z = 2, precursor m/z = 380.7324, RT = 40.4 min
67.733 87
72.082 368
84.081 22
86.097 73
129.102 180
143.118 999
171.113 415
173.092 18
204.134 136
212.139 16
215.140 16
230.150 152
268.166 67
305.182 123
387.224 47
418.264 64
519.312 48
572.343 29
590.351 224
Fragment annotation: 143.12 a2 | 171.11 b2 | 72.08 Imm-V | 590.35 y6 | 230.15 internal TK | 204.13 y2 | 305.18 y3 | 86.10 Imm-L/I | 418.26 y4 | 519.31 y5 | 387.22 internal ATLT | 572.34 y6-H2O | 84.08 Imm-K-NH3 | 173.09 internal AT | 215.14 internal TL | 212.14 internal TK-H2O
Call: AVATLTKG (strong)
Elemental formula: C33H61N9O11
Precursor mass error: +1.6 ppm
Share of listed intensity explained: 89%
Bond coverage: 5 of 7
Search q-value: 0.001
From protein: Acetylornithine aminotransferase (argD, P59319)
Location: 399-406
Taxon: Pseudomonas putida

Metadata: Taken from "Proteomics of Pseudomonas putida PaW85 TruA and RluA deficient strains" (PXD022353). The sample originates from Pseudomonas putida KT2440. Experimental condition: strain: PaW85 (KT2440 isogenic); material: whole cells; genotype: truA deletion; medium: M9 glucose + casamino acids; time: mid-log phase. The protein sample was treated with trypsin for digestion. The instrument used was LTQ Orbitrap XL.